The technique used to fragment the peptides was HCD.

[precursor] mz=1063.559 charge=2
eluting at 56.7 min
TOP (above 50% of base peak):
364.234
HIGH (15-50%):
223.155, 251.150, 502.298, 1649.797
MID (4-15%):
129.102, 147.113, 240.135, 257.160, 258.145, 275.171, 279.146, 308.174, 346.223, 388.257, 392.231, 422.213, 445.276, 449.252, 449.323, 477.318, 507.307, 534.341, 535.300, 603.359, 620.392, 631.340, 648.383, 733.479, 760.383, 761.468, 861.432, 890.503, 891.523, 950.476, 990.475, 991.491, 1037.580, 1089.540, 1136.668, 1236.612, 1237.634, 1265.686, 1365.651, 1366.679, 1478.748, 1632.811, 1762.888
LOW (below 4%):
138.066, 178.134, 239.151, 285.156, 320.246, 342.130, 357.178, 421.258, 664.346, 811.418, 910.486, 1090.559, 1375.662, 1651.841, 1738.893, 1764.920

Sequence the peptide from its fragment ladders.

Charge 2+ and m/z 1063.559 put the neutral mass of the precursor at 2125.103 Da.

In the y series, reading runs from the C-terminus and begins at water plus a proton (19.018):
y1 147.113: +128.095 = K
y2 275.171: +128.058 = Q
y3 388.257: +113.086 = L/I
y4 445.276: +57.019 = G
y5 502.298: +57.022 = G
y6 631.340: +129.042 = E
y7 760.383: +129.043 = E
y8 861.432: +101.049 = T
y9 990.475: +129.043 = E
y10 1089.540: +99.065 = V
y11 1236.612: +147.072 = F
y12 1365.651: +129.039 = E
y13 1478.748: +113.097 = L/I
y15 1649.797: +171.049 = a gap that could be G + N
y16 1762.888: +113.091 = L/I
From the end of the y ladder to the whole peptide (MH+): 363.22 = a stretch that the mass alone does not identify

Start at 1.007 (a proton) and follow the b series from the N-terminus:
b? 364.234: +363.227 = a stretch that the mass alone does not identify
b? 477.318: +113.084 = L/I
b? 534.341: +57.023 = G
b? 648.383: +114.042 = N
b? 761.468: +113.085 = L/I
b? 890.503: +129.035 = E
b? 1037.580: +147.077 = F
b? 1265.686: +228.106 = a gap that could be D + L/I, or E + V, or M + P

So far the sequence reads {363.227}LGNLEFVETEEGGLQK, with masses in place of the unread parts. L = Leu or Ile.

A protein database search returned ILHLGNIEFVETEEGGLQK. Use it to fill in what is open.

363.227 = ILH (calculated 363.227)
Total: 2125.106 Da calculated, 2125.103 Da from the precursor.

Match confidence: confident
Identified fragments:
mz,ion
147.113,y1
275.171,y2
388.257,y3
445.276,y4
502.298,y5
631.340,y6
760.383,y7
861.432,y8
990.475,y9
1089.540,y10
1236.612,y11
1365.651,y12
1478.748,y13
1649.797,y15
1762.888,y16
950.476,y17++
364.234,b3
477.318,b4
534.341,b5
648.383,b6
761.468,b7
890.503,b8
1037.580,b9
1265.686,b11
129.102,y1-H2O
257.160,y2-H2O
258.145,y2-NH3
346.223,b3-H2O
449.323,a4
620.392,a6
223.155,int. LH-CO
251.150,int. LH
285.156,int. LGN
308.174,int. HLG
357.178,int. NIE
421.258,int. LHLG
422.213,int. HLGN